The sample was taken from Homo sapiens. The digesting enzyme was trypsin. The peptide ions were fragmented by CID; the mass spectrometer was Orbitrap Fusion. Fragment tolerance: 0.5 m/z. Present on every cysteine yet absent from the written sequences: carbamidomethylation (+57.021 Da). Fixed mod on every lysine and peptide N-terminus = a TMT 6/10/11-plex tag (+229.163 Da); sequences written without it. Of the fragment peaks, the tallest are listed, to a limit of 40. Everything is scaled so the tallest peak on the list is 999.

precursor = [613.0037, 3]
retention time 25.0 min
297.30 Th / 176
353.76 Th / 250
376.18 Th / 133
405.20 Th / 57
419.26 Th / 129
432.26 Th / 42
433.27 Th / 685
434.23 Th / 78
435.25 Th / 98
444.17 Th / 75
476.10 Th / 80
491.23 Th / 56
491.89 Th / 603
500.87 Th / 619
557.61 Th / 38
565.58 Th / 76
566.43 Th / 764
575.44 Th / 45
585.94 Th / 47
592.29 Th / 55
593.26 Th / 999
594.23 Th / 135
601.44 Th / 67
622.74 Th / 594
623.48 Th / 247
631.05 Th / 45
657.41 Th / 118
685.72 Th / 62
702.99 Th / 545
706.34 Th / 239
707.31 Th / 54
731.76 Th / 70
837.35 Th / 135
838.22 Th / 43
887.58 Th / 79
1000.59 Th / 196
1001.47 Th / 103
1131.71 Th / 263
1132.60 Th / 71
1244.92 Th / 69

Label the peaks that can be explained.
  376.18 y_1
  433.27 y_2
  593.26 y_3
  297.30 y_3^2
  706.34 y_4
  353.76 y_4^2
  837.35 y_5
  419.26 y_5^2
  476.10 y_6^2
  601.44 b_3
  887.58 b_6
  1000.59 b_7
  500.87 b_7^2
  1131.71 b_8
  566.43 b_8^2
  622.74 b_9^2
  702.99 b_10^2
  435.25 b_6-H2O^2
  491.89 b_7-H2O^2
  434.23 y_2+i
  594.23 y_3+i
  707.31 y_4+i
  838.22 y_5+i
  1001.47 b_7+i
  1132.60 b_8+i

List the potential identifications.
{"IEEGQTLMICGK": "99%"}